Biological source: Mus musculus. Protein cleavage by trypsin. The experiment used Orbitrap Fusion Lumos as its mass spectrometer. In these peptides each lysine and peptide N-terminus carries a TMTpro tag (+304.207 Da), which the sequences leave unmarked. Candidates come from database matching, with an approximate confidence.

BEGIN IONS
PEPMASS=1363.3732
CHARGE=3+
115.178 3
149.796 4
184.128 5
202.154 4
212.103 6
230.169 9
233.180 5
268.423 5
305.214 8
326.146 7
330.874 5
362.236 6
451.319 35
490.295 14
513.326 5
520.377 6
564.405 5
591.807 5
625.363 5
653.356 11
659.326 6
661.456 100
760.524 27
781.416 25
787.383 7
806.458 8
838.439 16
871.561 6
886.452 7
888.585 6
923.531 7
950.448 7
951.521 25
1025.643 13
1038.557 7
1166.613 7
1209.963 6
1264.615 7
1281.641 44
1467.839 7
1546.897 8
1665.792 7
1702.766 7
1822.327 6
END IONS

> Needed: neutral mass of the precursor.
Take the m/z, subtract 1.00728, multiply what remains by 3, and you get 4087.098 Da.

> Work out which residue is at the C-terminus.
Lysine, K.

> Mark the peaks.
mz,ion
451.319,y(1)+
564.405,y(2)+
661.456,y(3)+
760.524,y(4)+
888.585,y(5)+
1025.643,y(6)+
513.326,y(6)++
362.236,b(1)+
490.295,b(2)+
653.356,b(3)+
781.416,b(4)+
838.439,b(5)+
951.521,b(6)+
1038.557,b(7)+
1166.613,b(8)+
1281.641,b(9)+
871.561,y(5)-NH3+
1546.897,y(11)-CH4SO+
1264.615,b(9)-NH3+
625.363,a(3)+
923.531,a(6)+
212.103,PN internal
326.146,PNN internal
305.214,tag ion

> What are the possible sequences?
GQYQGLSQDPNSLSNLDQDLPNNM[Oxidation]IHQVPIK (99%)

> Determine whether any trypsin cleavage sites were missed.
Zero.